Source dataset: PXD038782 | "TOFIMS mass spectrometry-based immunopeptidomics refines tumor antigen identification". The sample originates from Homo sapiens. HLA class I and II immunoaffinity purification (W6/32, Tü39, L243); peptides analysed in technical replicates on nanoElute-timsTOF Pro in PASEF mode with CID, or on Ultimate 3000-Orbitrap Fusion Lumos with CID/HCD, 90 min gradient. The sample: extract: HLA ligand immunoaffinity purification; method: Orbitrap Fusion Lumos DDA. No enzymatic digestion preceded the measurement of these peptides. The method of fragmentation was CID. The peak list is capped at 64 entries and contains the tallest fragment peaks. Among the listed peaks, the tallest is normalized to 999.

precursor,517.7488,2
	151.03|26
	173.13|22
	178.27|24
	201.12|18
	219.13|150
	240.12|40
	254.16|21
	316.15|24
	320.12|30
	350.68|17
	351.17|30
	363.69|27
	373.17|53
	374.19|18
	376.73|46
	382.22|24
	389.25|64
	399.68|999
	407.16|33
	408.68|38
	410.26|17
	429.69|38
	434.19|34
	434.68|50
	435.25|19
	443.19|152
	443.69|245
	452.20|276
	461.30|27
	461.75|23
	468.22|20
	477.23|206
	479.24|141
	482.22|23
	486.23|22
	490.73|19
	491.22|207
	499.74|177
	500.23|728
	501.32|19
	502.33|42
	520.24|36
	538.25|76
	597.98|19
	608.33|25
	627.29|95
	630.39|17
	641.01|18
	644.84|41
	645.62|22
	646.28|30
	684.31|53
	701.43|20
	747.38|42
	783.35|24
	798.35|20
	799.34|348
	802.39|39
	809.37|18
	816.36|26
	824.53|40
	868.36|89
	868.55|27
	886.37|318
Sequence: QPRDFGDSL
Match confidence: confident
Mods: none
Chemical formula: C44H67N13O16
Calculated monoisotopic mass: 1033.4829 Da
Share of listed intensity explained: 58%
Bond coverage: 6 of 8
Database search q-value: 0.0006
Taxon: Homo sapiens
Stretches of unproven order: Q1-P2, F5-G6
Ion assignments: 201.12 is y2-18 | 219.13 is y2 | 240.12 is b4-18^2 | 254.16 is internal PR | 316.15 is y3-18 | 320.12 is internal DFG | 351.17 is b6^2 | 373.17 is y4-18 | 382.22 is b3 | 399.68 is b7-18^2 | 407.16 is internal FGDS | 408.68 is b7^2 | 443.19 is b8-18^2 | 443.69 is b8-17^2 | 452.20 is b8^2 | 479.24 is b4-18 | 520.24 is y5-18 | 538.25 is y5 | 627.29 is b5-17 | 684.31 is b6-17 | 798.35 is b7-18 | 799.34 is b7-17 | 809.37 is y7 | 816.36 is b7 | 886.37 is b8-17